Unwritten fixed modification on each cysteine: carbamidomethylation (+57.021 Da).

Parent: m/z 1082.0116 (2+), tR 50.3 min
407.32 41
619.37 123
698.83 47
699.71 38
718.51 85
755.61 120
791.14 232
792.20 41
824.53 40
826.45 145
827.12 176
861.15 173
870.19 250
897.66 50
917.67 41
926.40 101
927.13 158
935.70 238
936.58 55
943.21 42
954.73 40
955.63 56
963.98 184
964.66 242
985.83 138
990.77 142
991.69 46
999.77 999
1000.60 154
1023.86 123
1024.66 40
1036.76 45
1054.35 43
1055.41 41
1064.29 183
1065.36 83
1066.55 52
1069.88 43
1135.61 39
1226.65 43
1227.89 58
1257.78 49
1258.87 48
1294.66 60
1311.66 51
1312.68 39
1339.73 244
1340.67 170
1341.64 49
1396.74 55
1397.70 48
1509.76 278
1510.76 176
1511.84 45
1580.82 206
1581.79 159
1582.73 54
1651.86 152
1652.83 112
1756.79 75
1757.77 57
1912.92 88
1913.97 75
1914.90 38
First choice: HIRPDVSTCCIGLAASMGAF
Confidence in the match: 0.99
Modified residues: only the fixed ones | Monoisotopic mass: 2162.0071 Da | Error: +0.7 ppm | Matched intensity: 64% | Backbone bonds with an ion: 15 of 19 | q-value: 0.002 | Taxon: Chlamydomonas reinhardtii | Observed mass: 2162.009 Da | Order taken from the database: H1-I2, P4-D5, S7-C9
What each peak is: 407.32 b3, 619.37 b5, 698.83 b12^2, 718.51 b6, 755.61 b13^2, 791.14 b14^2, 824.53 y9, 826.45 b15^2, 861.15 b16-H2O^2, 870.19 b16^2, 935.70 b17^2, 963.98 b18^2, 999.77 b19^2, 1066.55 b9, 1226.65 b10, 1311.66 a11, 1339.73 b11, 1340.67 b11+i, 1396.74 b12, 1397.70 b12+i, 1509.76 b13, 1510.76 b13+i, 1580.82 b14, 1581.79 b14+i, 1651.86 b15, 1652.83 b15+i, 1756.79 y17, 1757.77 y17+i, 1912.92 y18, 1913.97 y18+i

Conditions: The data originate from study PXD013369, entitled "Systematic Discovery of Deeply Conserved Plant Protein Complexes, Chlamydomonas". Taxon: Chlamydomonas reinhardtii. Sample details: run type: fraction series; material: whole cells; fraction: 50. The peptides result from digestion with trypsin. Which fragmentation method? CID. The fragment scans are low resolution (about ±0.5 m/z).